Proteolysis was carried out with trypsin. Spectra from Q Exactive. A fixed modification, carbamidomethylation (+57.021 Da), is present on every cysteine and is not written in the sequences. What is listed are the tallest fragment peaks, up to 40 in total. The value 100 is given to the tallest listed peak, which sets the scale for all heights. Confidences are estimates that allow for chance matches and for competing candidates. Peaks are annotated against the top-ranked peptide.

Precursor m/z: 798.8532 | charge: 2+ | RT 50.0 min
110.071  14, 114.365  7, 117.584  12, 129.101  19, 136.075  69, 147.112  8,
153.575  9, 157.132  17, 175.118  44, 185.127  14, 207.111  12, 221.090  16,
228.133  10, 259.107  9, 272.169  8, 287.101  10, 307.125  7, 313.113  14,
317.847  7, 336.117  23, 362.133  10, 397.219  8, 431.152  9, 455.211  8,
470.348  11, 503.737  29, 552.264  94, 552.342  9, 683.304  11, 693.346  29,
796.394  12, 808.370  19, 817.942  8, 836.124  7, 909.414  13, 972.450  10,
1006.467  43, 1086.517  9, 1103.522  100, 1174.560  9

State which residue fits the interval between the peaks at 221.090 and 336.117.
The peaks are 115.027 apart, matching aspartate (D) with residue mass 115.027.

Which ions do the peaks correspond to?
{"y1 +R": 175.118, "y5": 693.346, "y6 +D": 808.370, "y7 +T": 909.414, "y7^2": 455.211, "y8 +P": 1006.467, "y8^2": 503.737, "y9 +P": 1103.522, "y9^2": 552.264, "y10 +A": 1174.560, "b2 +YG": 221.090, "b3 +D": 336.117, "imm H": 110.071, "imm Y": 136.075}

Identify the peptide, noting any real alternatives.
YGDSAPPTDFSFHR
Probability correct: 0.99
Alternatives: none close

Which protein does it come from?
AmmeMemoRadiSam system protein B (NITMOv2_3296, A0A0K2GFQ7), residues 324 to 337.

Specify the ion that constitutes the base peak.
The ion observed at m/z 1103.522 is y9. It represents the last 9 residues (PPTDFSFHR), charge 1+.

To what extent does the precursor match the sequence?
The calculated m/z comes out at 798.8575, for an error of -5.4 ppm.